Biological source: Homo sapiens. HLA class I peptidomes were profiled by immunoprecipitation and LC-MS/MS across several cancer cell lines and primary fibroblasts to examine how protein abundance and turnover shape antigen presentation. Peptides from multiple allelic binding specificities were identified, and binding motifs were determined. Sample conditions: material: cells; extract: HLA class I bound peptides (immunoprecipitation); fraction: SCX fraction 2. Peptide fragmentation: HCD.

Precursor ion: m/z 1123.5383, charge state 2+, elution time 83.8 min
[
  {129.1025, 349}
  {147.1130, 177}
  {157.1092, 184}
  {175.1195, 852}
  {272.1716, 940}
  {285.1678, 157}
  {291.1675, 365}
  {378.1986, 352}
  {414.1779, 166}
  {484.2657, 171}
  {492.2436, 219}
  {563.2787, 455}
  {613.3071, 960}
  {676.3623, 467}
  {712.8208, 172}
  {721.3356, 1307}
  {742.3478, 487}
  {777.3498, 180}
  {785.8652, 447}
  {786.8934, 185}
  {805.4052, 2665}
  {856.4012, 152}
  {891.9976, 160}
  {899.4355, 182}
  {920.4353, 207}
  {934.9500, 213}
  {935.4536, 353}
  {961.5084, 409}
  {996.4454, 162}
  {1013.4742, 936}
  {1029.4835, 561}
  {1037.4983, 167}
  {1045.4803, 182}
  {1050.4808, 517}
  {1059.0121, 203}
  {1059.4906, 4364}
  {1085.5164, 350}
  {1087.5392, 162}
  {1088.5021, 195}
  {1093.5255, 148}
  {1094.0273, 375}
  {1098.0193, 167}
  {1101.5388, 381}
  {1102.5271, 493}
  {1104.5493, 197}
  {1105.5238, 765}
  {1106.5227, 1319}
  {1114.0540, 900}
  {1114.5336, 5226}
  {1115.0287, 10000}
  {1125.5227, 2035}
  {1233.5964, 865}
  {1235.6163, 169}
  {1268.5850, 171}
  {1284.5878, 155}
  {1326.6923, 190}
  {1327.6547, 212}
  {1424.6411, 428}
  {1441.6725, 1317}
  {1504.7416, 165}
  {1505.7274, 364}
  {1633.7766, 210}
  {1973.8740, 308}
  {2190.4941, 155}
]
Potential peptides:
1) RQAQQ(+0.98)ERDELADEIANSSGK | 95%
Theoretical neutral mass: 2245.0571 Da
Error: +2.2 ppm
Explained intensity: 63%
Bond coverage: 15 of 19
Protein: Myosin-9 (MYH9, P35579)
Residues: 1697-1716
What each peak is: 1115.0287 (prec-NH3^2+) | 1114.5336 (prec-H2O^2+) | 805.4052 (y(8)) | 1441.6725 (b(12)) | 721.3356 (b(12)^2+) | 613.3071 (b(5)) | 1013.4742 (b(8)) | 1233.5964 (y(12)) | 1050.4808 (b(19)^2+) | 742.3478 (b(6)) | 676.3623 (y(7)) | 563.2787 (y(6)) | 785.8652 (b(13)^2+) | 1424.6411 (b(12)-NH3) | 291.1675 (y(3)) | 935.4536 (b(16)^2+ isotope) | 378.1986 (y(4)) | 129.1025 (y(1)-H2O) | 492.2436 (y(5)) | 934.9500 (b(16)^2+) | 1633.7766 (y(15)) | 920.4353 (y(9)) | 1104.5493 (y(11)) | 1045.4803 (y(19)^2+) | 777.3498 (b(13)-NH3^2+) | 147.1130 (y(1)) | 712.8208 (b(12)-NH3^2+) | 484.2657 (b(4)) | 1504.7416 (y(14)) | 996.4454 (b(8)-NH3) | 1087.5392 (y(11)-NH3) | 285.1678 (b(2))